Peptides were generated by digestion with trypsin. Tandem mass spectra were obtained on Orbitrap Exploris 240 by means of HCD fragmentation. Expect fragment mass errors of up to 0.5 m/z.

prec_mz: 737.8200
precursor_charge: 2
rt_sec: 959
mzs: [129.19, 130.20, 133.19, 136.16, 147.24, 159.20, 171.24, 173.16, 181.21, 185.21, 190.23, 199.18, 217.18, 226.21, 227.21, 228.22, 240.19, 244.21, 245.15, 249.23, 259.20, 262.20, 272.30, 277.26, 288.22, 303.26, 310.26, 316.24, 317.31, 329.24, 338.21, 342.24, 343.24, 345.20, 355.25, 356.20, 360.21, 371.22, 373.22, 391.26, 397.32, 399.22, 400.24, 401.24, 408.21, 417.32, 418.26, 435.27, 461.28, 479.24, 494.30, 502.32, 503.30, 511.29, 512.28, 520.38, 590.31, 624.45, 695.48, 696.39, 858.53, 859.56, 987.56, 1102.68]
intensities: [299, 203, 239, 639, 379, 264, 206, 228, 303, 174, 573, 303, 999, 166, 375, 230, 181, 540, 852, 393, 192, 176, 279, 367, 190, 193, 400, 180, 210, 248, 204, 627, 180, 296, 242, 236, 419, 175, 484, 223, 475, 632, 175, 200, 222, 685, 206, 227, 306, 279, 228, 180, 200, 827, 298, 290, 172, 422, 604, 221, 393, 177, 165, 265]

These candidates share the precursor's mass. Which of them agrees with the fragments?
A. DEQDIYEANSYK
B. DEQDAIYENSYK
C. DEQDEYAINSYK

C = DEQDEYAINSYK.

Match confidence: high
Marked peaks: 129.19 is y1-H2O, 136.16 is immonium Y, 147.24 is y1, 217.18 is a2, 227.21 is b2-H2O, 245.15 is b2, 310.26 is y2, 345.20 is a3, 355.25 is b3-H2O, 373.22 is b3, 397.32 is y3, 494.30 is y4-NH3 or y8 2+, 511.29 is y4, 512.28 is y4 isotope, 624.45 is y5, 695.48 is y6, 696.39 is y6 isotope, 858.53 is y7, 859.56 is y7 isotope, 987.56 is y8, 1102.68 is y9